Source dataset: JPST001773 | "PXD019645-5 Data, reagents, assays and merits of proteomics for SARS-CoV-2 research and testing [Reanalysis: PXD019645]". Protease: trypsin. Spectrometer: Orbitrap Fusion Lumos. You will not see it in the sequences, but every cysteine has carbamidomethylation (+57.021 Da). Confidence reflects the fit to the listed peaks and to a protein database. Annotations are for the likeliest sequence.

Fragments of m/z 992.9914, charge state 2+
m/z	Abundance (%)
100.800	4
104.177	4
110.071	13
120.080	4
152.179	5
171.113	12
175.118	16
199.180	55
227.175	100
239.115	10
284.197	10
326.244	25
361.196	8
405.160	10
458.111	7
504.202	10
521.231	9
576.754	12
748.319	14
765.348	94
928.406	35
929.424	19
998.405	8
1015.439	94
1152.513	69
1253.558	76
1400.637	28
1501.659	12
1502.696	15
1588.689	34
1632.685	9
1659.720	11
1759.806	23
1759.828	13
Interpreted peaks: H immonium (110.071), F immonium (120.080), internal VA (171.113), y1+ (175.118), a2+ (199.180), b2+ (227.175), internal TH (239.115), internal LVA (284.197), b3+ (326.244), y2+ (361.196), internal PFC (405.160), y3-NH3+ (504.202), y3+ (521.231), y8++ (576.754), y5-NH3+ (748.319), y5+ (765.348), y6+ (928.406), y7-NH3+ (998.405), y7+ (1015.439), y8+ (1152.513), y9+ (1253.558), y10+ (1400.637), y11+ (1501.659), y12+ (1588.689), y13+ (1659.720)
Sequence: LLVASTFTHSYPFCWR (near certain)
Mods: only the fixed ones; Formula: C94H133N23O23S; Precursor mass error: +0.9 ppm; Matched intensity: 89%; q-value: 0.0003; Precursor neutral mass: 1983.968 Da; Order not fixed by the main ion series: P12-F13